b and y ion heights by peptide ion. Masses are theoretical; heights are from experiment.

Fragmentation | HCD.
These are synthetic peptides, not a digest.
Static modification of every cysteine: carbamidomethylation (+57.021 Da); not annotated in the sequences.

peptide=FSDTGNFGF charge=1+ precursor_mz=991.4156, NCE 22
166.086 (1) y1
223.108 (1) y2
235.108 (1) b2
350.135 (2) b3
370.176 (7) y3
451.182 (7) b4
484.219 (10) y4
508.204 (5) b5
541.241 (13) y5
622.247 (49) b6
642.288 (19) y6
757.315 (13) y7
769.315 (100) b7
826.337 (30) b8
844.347 (6) y8

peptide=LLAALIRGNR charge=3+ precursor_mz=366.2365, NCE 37
175.119 (48) y1
227.175 (18) b2
251.646 (3) y4(2+)
289.162 (4) y2
298.213 (3) b3
308.188 (7) y5(2+)
346.183 (43) y3
364.730 (8) y6(2+)
369.250 (7) b4
400.248 (20) y7(2+)
404.774 (2) b8(2+)
435.767 (100) y8(2+)
461.795 (1) b9(2+)
492.309 (40) y9(2+)
502.284 (2) y4
615.369 (2) y5
728.453 (1) y6
799.490 (2) y7
870.527 (1) y8

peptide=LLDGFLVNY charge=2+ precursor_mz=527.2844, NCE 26
182.081 (100) y1
227.175 (17) b2
296.124 (60) y2
342.202 (7) b3
395.193 (8) y3
546.292 (37) b5
659.376 (45) b6
758.445 (16) b7

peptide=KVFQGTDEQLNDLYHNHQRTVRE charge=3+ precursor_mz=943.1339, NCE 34
228.171 (14) b2
304.162 (6) y2
375.239 (11) b3
394.722 (1) y6(2+)
403.230 (6) y3
463.252 (4) y7(2+)
503.298 (2) b4
504.278 (10) y4
520.273 (5) y8(2+)
588.803 (9) y9(2+)
660.379 (2) y5
670.334 (9) y10(2+)
726.876 (100) y11(2+)
776.394 (6) b7
784.390 (8) y12(2+)
788.437 (2) y6
841.411 (18) y13(2+)
897.953 (17) y14(2+)
925.496 (4) y7
961.983 (20) y15(2+)
1026.504 (44) y16(2+)
1033.495 (2) b9
1039.539 (2) y8
1084.017 (16) y17(2+)
1084.511 (12) b18(2+)
1134.541 (12) y18(2+)
1162.562 (3) b19(2+)
1163.052 (55) y19(2+)
1176.598 (2) y9
1227.081 (13) y20(2+)
1300.615 (33) y21(2+)
1350.150 (6) y22(2+)

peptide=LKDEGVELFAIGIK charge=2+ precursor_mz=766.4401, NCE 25
147.113 (9) y1
242.186 (42) b2
260.197 (4) y2
317.218 (23) y3
357.213 (16) b3
430.302 (9) y4
486.256 (15) b4
501.340 (11) y5
543.277 (4) b5
636.845 (3) b12(2+)
642.346 (21) b6
648.408 (13) y6
709.898 (54) y13(2+)
761.492 (16) y7
771.388 (10) b7
884.472 (7) b8
890.535 (39) y8
989.603 (10) y9
1031.541 (7) b9
1046.625 (39) y10
1102.578 (8) b10
1175.667 (20) y11
1215.662 (12) b11
1272.683 (8) b12
1290.694 (100) y12
1385.767 (8) b13

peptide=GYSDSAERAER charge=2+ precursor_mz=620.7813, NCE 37
175.119 (40) y1
221.092 (20) b2
304.162 (3) y2
308.124 (5) b3
330.675 (2) y5(2+)
366.193 (4) y6(2+)
375.199 (11) y3
409.709 (100) y7(2+)
423.151 (2) b4
467.223 (6) y8(2+)
510.183 (1) b5
510.739 (10) y9(2+)
531.300 (4) y4
581.220 (1) b6
592.271 (4) y10(2+)
660.342 (1) y5
710.263 (1) b7
731.379 (1) y6
818.411 (3) y7
866.364 (4) b8
933.438 (2) y8
937.401 (2) b9
1020.470 (4) y9
1066.444 (14) b10

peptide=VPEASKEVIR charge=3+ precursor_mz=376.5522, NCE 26
175.119 (9) y1
197.128 (2) b2
288.203 (6) y2
322.708 (1) y5(2+)
366.224 (4) y6(2+)
371.193 (2) b7(2+)
387.271 (13) y3
397.208 (1) b4
401.743 (14) y7(2+)
466.264 (21) y8(2+)
514.790 (100) y9(2+)
516.314 (18) y4
644.409 (5) y5
731.441 (11) y6
741.378 (1) b7
802.478 (26) y7
931.521 (10) y8

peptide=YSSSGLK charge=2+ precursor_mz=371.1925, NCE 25
147.113 (9) y1
251.103 (12) b2
260.197 (1) y2
317.218 (5) y3
404.250 (6) y4
491.282 (55) y5
578.314 (100) y6